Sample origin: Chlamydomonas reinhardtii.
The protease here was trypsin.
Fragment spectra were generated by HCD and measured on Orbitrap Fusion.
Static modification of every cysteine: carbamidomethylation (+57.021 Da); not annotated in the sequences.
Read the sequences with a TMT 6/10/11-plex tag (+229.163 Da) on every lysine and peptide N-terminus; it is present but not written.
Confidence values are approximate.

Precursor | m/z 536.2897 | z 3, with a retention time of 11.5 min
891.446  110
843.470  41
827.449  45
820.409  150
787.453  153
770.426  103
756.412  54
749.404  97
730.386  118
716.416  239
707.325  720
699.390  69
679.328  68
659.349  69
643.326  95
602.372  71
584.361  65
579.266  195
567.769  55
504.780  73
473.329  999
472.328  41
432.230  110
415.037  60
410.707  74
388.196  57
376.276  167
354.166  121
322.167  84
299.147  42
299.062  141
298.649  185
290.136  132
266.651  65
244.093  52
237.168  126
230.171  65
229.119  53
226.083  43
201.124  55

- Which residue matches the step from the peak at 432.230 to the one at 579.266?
  A residue mass of 147.035, that of methionine (M) with oxidation, matches the observed gap of 147.036.

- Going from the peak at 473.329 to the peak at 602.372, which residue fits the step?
  The spacing comes out at 129.043. That corresponds to glutamate (E), residue mass 129.043.

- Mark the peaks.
  376.276 y1, 473.329 y2, 237.168 y2^2, 602.372 y3, 716.416 y4, 787.453 y5, 432.230 b2, 579.266 b3, 707.325 b4, 820.409 b5, 891.446 b6, 584.361 y3-H2O, 699.390 y4-NH3, 770.426 y5-NH3, 643.326 b4-CH4SO, 756.412 b5-CH4SO, 827.449 b6-CH4SO, 679.328 a4, 226.083 int NE-H2O, 244.093 int NE, 230.171 intact tag

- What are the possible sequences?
  SDM[Oxidation]QLANEPK
Conf.: almost certain, 99%
Runners-up: none in contention

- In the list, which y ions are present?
  y1, y2, y3, y4 and y5.

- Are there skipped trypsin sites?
  Zero missed sites.

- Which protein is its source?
  ALA-interacting subunit (CHLRE_06g278300v5, A0A2K3DPF9), residues 141 to 150.